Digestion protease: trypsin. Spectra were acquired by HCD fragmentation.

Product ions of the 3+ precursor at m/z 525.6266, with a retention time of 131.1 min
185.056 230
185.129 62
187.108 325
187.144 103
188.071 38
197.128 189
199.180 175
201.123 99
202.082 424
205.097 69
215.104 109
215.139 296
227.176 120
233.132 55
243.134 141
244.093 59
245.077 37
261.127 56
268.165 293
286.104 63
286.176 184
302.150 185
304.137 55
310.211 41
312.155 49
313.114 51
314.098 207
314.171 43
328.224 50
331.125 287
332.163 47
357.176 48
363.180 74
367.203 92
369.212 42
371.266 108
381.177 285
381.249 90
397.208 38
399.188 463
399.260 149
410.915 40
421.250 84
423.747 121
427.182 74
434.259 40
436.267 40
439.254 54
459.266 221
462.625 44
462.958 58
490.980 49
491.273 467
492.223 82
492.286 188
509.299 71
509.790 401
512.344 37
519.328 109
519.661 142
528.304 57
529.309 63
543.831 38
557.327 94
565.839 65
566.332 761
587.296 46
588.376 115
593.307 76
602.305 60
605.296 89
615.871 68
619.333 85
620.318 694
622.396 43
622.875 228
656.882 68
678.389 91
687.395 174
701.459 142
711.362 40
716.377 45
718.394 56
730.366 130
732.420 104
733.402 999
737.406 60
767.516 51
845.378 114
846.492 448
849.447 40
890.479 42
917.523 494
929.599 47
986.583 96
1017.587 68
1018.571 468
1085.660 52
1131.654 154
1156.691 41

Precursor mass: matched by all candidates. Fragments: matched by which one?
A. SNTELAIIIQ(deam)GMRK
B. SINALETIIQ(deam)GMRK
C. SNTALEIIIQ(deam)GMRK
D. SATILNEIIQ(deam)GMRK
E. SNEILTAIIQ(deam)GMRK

E, sequence SNEILTAIIQ(deam)GMRK. A count of matched b and y ions gives 9 for A, 8 for B, 9 for C, 7 for D and 17 for E.

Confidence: almost certain
Peak assignments: 185.056 = b2-NH3; 185.129 = int(AI); 187.144 = int(LT-CO); 197.128 = int(LT-H2O); 199.180 = int(IL-CO); 202.082 = b2; 215.139 = int(LT); 227.176 = int(IL); 243.134 = int(EI); 244.093 = int(NE); 268.165 = int(LTA-H2O); 286.176 = int(LTA); 302.150 = y5-NH3^2+; 310.211 = int(ILT-H2O); 313.114 = b3-H2O; 314.098 = b3-NH3; 328.224 = int(ILT); 331.125 = b3; 357.176 = int(NEI); 367.203 = y6^2+; 399.260 = int(ILTA); 423.747 = y7^2+; 427.182 = b4-NH3; 434.259 = y3; 459.266 = y8^2+; 491.273 = y4; 509.790 = y9^2+; 557.327 = y10-H2O^2+; 566.332 = y10^2+; 620.318 = y5; 622.875 = y11^2+; 678.389 = y12-H2O^2+; 687.395 = y12^2+; 711.362 = b7-H2O; 716.377 = y6-NH3; 733.402 = y6; 846.492 = y7; 917.523 = y8; 1018.571 = y9; 1131.654 = y10